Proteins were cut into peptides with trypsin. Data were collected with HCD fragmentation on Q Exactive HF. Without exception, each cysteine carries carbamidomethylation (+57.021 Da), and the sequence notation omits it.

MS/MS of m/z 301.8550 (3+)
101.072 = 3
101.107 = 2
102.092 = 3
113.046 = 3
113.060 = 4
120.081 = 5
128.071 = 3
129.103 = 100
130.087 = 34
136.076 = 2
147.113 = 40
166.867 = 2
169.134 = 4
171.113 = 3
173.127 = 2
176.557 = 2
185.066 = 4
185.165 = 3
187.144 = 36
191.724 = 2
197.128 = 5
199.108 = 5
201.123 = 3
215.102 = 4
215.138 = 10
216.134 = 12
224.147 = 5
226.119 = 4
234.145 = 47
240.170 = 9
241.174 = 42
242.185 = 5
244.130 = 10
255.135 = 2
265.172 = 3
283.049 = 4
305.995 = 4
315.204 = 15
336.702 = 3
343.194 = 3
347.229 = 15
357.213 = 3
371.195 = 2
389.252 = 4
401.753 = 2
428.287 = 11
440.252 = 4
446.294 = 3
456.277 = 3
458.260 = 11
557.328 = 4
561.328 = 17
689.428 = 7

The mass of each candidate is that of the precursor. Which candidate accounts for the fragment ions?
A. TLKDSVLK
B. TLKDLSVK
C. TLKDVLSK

Select C (TLKDVLSK). b and y ion matches: 7 for A, 7 for B and 10 for C.

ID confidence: 99%
Peaks accounted for:
m/z 147.11: y(1)+
m/z 234.15: y(2)+
m/z 347.23: y(3)+
m/z 446.29: y(4)+
m/z 561.33: y(5)+
m/z 689.43: y(6)+
m/z 401.75: y(7)++
m/z 215.14: b(2)+
m/z 458.26: b(4)+
m/z 557.33: b(5)+
m/z 129.10: y(1)-H2O+
m/z 130.09: y(1)-NH3+
m/z 216.13: y(2)-H2O+
m/z 428.29: y(4)-H2O+
m/z 336.70: y(6)-NH3++
m/z 197.13: b(2)-H2O+
m/z 440.25: b(4)-H2O+
m/z 187.14: a(2)+
m/z 173.13: int LS-CO
m/z 201.12: int LS
m/z 215.10: int DV
m/z 242.19: int LK
m/z 244.13: int KD
m/z 357.21: int LKD
m/z 101.11: imm K